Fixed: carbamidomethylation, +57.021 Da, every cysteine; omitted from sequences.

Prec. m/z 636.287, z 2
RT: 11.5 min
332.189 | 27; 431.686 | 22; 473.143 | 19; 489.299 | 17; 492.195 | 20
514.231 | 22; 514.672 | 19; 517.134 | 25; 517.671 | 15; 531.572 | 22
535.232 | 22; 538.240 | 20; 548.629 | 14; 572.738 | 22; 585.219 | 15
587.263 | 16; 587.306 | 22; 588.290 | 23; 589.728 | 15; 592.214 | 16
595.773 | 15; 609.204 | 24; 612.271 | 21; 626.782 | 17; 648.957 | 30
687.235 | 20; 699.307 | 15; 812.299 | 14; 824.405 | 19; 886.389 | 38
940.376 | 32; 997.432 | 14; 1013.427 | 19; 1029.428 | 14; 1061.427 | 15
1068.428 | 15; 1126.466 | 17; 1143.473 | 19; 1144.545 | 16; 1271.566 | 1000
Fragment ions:
y3: 332.189
y10: 1143.473
b5: 687.235
b8: 940.376
b9: 1068.428
y10-NH3: 1126.466
p-H3PO4^2: 587.306
p: 1271.566
Matches: {"KEEY(ph)GPGVQGK": 0.90}
Elemental formula: C52H83N14O21P
Calculated monoisotopic mass: 1270.5595 Da
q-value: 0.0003
Stretches of unproven order: E2-G5, P6-V8, G10-K11

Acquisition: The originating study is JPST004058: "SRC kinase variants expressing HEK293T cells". Sample organism: Homo sapiens. Sample conditions: strain: HEK293T; material: cell lysate; extract: TiO2 phosphopeptide enrichment. Digestion protease: trypsin.